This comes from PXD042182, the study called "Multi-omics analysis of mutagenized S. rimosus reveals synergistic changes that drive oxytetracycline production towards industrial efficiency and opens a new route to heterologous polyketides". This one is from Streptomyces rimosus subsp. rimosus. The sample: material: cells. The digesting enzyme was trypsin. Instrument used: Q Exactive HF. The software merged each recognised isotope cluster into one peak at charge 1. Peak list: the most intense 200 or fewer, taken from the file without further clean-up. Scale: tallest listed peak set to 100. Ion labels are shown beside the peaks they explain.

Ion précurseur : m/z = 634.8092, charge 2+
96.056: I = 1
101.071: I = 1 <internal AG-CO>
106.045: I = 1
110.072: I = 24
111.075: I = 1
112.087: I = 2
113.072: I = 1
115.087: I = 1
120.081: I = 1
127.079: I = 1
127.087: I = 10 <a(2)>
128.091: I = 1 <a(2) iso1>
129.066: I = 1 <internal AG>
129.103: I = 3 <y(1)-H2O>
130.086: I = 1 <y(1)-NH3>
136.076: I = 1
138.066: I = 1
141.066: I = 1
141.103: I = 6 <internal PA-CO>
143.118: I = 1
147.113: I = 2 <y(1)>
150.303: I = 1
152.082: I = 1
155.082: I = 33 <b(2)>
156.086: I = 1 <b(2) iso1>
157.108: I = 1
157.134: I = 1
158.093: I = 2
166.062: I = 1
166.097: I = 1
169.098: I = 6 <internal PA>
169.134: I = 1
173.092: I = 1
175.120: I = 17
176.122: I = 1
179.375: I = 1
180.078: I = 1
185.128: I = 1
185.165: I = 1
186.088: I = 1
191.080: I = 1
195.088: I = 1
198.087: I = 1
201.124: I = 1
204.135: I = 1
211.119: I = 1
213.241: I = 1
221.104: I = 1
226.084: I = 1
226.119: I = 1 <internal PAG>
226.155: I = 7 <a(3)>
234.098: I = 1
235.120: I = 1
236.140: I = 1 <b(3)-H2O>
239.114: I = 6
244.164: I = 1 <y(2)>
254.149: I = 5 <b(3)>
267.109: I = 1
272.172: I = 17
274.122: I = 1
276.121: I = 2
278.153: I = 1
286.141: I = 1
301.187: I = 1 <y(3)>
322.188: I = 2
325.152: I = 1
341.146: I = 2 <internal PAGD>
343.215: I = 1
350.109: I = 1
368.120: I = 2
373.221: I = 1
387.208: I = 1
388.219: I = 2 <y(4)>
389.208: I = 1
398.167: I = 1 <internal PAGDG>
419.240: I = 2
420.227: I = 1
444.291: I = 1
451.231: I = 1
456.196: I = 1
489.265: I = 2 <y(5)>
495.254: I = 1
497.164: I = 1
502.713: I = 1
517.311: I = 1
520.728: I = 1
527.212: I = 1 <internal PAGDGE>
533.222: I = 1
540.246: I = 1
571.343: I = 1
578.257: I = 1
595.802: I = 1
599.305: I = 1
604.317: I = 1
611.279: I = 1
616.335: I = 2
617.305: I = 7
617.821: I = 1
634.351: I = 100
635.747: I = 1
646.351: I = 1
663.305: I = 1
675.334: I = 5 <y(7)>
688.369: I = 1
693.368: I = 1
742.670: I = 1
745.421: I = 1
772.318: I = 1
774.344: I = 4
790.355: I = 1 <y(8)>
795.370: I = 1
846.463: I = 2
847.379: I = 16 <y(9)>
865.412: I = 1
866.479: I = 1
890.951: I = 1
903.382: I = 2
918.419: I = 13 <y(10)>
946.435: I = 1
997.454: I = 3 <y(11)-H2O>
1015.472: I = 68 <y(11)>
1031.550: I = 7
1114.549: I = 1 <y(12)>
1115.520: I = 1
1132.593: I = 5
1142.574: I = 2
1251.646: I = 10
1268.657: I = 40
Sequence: GPVPAGDGETSGPK
P(correct): 99%
PTMs: none | Theoretical neutral mass: 1267.6044 Da | Precursor error: -0.5 ppm | Backbone bonds with an ion: 11 of 13 | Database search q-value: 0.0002 | Source protein: Heme A synthase (ctaA, A0ABY3Z966) | Residues: 305-318 | Species: Streptomyces rimosus | Measured neutral mass: 1267.604 Da | Stretches of unproven order: G1-P2, G8-E9